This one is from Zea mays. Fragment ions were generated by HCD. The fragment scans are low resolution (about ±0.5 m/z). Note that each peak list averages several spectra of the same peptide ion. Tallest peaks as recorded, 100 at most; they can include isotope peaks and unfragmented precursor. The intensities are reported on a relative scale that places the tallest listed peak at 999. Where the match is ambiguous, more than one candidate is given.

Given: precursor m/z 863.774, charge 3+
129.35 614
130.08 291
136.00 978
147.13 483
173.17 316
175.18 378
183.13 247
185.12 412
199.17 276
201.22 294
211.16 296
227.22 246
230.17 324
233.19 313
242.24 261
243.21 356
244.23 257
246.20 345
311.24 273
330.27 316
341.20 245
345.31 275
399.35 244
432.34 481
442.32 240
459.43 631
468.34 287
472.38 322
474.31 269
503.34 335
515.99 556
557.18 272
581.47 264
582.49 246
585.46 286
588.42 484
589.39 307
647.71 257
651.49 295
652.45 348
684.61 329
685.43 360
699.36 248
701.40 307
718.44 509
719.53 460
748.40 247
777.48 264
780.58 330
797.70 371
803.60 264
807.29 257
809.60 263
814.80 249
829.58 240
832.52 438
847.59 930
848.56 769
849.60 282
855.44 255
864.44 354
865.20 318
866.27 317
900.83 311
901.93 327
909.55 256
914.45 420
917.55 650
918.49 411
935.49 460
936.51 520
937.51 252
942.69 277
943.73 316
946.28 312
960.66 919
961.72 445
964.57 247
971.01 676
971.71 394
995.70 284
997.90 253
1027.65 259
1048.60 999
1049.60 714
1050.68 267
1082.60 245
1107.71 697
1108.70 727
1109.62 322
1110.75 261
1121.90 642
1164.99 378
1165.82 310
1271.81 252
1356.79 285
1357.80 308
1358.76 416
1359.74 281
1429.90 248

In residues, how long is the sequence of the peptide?
The peptide is 23 residues long.

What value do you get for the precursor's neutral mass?
A neutral mass of 2588.300 Da follows from (m/z − 1.00728) × 3.

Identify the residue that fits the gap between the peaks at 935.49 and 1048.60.
Between the peaks lies a gap of 113.11, matching leucine or isoleucine (L/I), for which the residue mass is 113.08.

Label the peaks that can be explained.
129.35 -> b(2)++, 147.13 -> y(1)+, 246.20 -> y(2)+, 345.31 -> y(3)+, 432.34 -> y(4)+, 468.34 -> b(8)++, 503.34 -> y(5)+, 581.47 -> b(10)++, 588.42 -> b(5)+, 651.49 -> b(12)-H2O++, 685.43 -> b(6)+, 718.44 -> y(7)+, 829.58 -> y(8)-H2O+, 847.59 -> y(8)+, 935.49 -> b(8)+, 936.51 -> b(16)++, 942.69 -> y(9)-H2O+, 960.66 -> y(9)+, 961.72 -> y(9)+ M+1, 1048.60 -> b(9)+, 1049.60 -> b(9)+ M+1, 1107.71 -> y(10)+, 1357.80 -> y(12)+

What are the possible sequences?
KQDTDPYSIIASYFIENTASVVK (99%)

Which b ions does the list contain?
b2, b5, b6, b8, b9, b10 and b16.

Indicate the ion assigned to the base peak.
The m/z 1048.60 peak is b(9)+, meaning the first 9 residues (KQDTDPYSI), charge 1+.

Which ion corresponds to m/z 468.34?
m/z 468.34 is due to b(8)++, that is, the first 8 residues (KQDTDPYS), charge 2+.